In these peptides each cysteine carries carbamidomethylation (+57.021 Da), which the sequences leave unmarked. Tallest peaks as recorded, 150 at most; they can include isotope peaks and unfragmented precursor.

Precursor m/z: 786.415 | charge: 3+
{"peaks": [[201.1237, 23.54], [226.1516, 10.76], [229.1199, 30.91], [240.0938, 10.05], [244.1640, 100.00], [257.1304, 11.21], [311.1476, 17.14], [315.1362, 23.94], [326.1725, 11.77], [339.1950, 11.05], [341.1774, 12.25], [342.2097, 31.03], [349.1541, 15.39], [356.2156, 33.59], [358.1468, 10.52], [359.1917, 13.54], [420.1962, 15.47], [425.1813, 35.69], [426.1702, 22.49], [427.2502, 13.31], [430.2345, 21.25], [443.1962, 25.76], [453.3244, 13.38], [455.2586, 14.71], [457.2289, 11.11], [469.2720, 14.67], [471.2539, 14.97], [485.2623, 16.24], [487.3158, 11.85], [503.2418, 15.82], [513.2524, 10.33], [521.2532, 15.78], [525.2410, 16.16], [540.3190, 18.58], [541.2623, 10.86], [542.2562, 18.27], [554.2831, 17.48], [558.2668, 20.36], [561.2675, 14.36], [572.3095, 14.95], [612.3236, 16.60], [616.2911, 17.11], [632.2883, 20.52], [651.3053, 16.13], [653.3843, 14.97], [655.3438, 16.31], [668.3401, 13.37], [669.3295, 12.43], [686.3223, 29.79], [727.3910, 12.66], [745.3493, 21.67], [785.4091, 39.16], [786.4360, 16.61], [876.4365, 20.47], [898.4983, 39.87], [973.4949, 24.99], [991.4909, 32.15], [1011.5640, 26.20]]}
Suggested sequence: DLIETYGQAIIELLVQQADPK (probable)
Monoisotopic mass: 2356.2526 Da
Organism: Sparus aurata
Observed mass: 2356.223 Da
Ions assigned: a2 (201.1237); b2 (229.1199); y2 (244.1640); y3-H2O (341.1774); b3 (342.2097); int(YGQ) (349.1541); y3 (359.1917); y4 (430.2345); b4 (471.2539); y5-NH3 (541.2623); b5-H2O (554.2831); y6-H2O (668.3401); y6-NH3 (669.3295); y8 (898.4983); b9 (991.4909); y9 (1011.5640)

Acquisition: The specimen is from Sparus aurata. Sample conditions: material: liver (pool of three fish); time: t1 (end of 4-week cooling to 11 °C); medium: experimental feed formulation; setting: recirculating aquaculture system tanks; extract: urea/thiourea/CHAPS protein extract, filter-aided tryptic digest. Digestion: trypsin. The peptides were measured on Q-Tof Ultima.